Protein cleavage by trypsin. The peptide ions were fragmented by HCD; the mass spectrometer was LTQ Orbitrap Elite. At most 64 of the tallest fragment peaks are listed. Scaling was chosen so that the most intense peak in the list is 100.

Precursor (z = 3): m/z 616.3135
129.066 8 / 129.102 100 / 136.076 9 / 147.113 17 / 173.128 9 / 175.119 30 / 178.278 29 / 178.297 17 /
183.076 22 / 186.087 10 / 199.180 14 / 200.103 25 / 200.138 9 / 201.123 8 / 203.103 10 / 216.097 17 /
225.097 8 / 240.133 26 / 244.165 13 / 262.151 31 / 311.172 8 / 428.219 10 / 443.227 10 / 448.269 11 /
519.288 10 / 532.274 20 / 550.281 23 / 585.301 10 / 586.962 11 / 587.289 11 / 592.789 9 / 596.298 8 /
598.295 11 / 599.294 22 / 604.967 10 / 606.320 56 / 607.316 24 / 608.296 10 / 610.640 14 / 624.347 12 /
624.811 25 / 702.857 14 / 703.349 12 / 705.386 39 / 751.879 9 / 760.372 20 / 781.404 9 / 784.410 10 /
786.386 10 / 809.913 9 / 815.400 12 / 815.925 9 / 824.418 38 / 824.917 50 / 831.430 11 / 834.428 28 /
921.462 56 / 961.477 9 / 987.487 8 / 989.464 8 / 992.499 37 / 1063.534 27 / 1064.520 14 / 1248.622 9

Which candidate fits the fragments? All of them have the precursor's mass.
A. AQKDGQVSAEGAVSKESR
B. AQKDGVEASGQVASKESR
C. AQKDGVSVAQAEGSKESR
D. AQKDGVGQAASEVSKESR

Candidate D.

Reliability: near certain, 99%
Peak annotations: 175.119 is y1, 183.076 is b2-NH3, 186.087 is internal GQ, 200.103 is b2, 262.151 is y2, 311.172 is b3-NH3, 428.219 is b9++, 443.227 is b4, 519.288 is y4, 532.274 is y10++, 596.298 is y11++, 606.320 is y5, 610.640 is p-NH3+++, 624.811 is y12++, 702.857 is y14++, 705.386 is y6, 760.372 is y15++, 824.418 is y16++, 824.917 is y16++ iso1, 834.428 is y7, 921.462 is y8, 992.499 is y9, 1063.534 is y10, 1248.622 is y12